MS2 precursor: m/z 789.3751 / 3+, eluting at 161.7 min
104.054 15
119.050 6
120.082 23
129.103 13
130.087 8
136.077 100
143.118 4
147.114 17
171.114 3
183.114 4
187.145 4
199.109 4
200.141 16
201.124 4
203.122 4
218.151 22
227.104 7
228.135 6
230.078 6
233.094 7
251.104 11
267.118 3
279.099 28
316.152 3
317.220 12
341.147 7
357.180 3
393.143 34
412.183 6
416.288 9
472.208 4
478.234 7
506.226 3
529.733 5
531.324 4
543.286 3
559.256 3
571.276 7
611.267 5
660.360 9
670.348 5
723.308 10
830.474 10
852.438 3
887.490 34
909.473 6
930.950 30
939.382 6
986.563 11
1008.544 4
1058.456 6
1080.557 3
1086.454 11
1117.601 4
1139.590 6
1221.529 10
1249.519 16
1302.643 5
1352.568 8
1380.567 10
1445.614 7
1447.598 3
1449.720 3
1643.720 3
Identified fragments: 147.114 (y1 +K), 218.151 (y2 +A), 317.220 (y3 +V), 416.288 (y4 +V), 531.324 (y5 +D), 660.360 (y6 +E), 830.474 (y8 +GI), 887.490 (y9 +G), 986.563 (y10 +V), 1117.601 (y11 +M), 930.950 (y17^2), 279.099 (b2 +YD), 393.143 (b3 +N), 506.226 (b4 +L), 939.382 (b8), 1086.454 (b9 +F), 1249.519 (b10 +Y), 1380.567 (b11 +M), 129.103 (y1-H2O), 130.087 (y1-NH3), 200.141 (y2-H2O), 201.124 (y2-NH3), 251.104 (a2), 478.234 (a4), 1058.456 (a9), 1221.529 (a10), 1352.568 (a11), 143.118 (int GI-CO), 171.114 (int GI), 228.135 (int NL), 230.078 (int DN), 357.180 (int GGIE), 104.054 (immonium M), 120.082 (immonium F), 136.077 (immonium Y)
Candidate: YDNLPENAFYMVGGIEDVVAK + a sodium ion in place of a proton (+21.982 Da) (site open) 90%
Source protein: ATP synthase subunit beta (ATP2, A0A1D8PKZ9)

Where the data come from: The sample is from Candida albicans. Recorded for this sample: material: isolated mitochondria; extract: FASP trypsin digest. Digested with trypsin. The instrument in this experiment was LTQ Orbitrap Elite; ions were fragmented by HCD.